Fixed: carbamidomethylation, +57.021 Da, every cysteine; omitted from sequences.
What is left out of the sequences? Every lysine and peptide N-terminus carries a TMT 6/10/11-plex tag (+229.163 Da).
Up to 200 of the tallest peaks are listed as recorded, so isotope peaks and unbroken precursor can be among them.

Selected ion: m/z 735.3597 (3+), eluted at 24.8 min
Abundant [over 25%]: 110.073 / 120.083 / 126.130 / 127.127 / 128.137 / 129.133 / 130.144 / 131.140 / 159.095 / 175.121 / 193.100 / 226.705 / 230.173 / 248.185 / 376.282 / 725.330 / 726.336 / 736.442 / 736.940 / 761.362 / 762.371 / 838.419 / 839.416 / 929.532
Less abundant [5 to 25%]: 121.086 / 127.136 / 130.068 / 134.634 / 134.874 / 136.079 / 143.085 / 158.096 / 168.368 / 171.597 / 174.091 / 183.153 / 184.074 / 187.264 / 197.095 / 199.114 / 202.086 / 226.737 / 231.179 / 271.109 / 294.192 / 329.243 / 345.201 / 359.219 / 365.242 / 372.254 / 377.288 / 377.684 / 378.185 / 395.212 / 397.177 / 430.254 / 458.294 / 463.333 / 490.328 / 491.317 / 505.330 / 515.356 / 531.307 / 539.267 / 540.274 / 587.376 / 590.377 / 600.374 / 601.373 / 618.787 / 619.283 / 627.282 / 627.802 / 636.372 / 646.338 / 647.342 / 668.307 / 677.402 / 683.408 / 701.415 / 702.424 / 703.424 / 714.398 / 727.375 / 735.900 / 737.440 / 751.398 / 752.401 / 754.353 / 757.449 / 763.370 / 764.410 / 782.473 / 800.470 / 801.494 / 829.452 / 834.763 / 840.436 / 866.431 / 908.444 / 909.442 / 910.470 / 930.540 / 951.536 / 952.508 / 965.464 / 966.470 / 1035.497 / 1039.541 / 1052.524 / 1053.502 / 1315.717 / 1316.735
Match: EATDDFGSNSLIGEGSYGR
How sure: 0.99
Mods: only the fixed ones
Elemental formula: C90[13C]4H143N24[15N]O36
Calculated monoisotopic mass: 2203.0232 Da
Error: +15.4 ppm
Explained intensity: 54%
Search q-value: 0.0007
Observed mass: 2203.057 Da
Stretches of unproven order: S8-L11, G15-S16, Y17-G18
Annotated peaks:
- 120.083: immonium F
- 121.086: immonium F isotope
- 126.130: tag reporter
- 127.127: tag reporter
- 127.136: tag reporter
- 128.137: tag reporter
- 129.133: tag reporter
- 130.144: tag reporter
- 131.140: tag reporter
- 136.079: immonium Y
- 158.096: y1-NH3
- 175.121: y1
- 230.173: whole tag
- 231.179: whole tag isotope
- 359.219: b1
- 378.185: y3-NH3
- 395.212: y3
- 430.254: b2
- 531.307: b3
- 539.267: y5
- 540.274: y5 isotope
- 646.338: b4
- 647.342: b4 isotope
- 668.307: y6
- 725.330: y7
- 726.336: y7 isotope
- 761.362: b5
- 762.371: b5 isotope
- 763.370: b5 2nd isotope
- 838.419: y8
- 839.416: y8 isotope
- 908.444: b6
- 909.442: b6 isotope
- 965.464: b7
- 966.470: b7 isotope

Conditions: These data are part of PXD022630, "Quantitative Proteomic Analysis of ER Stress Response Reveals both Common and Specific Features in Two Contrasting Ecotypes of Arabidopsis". The specimen is from Arabidopsis thaliana. The peptides result from digestion with trypsin. Instrument: Q Exactive; fragmentation: HCD.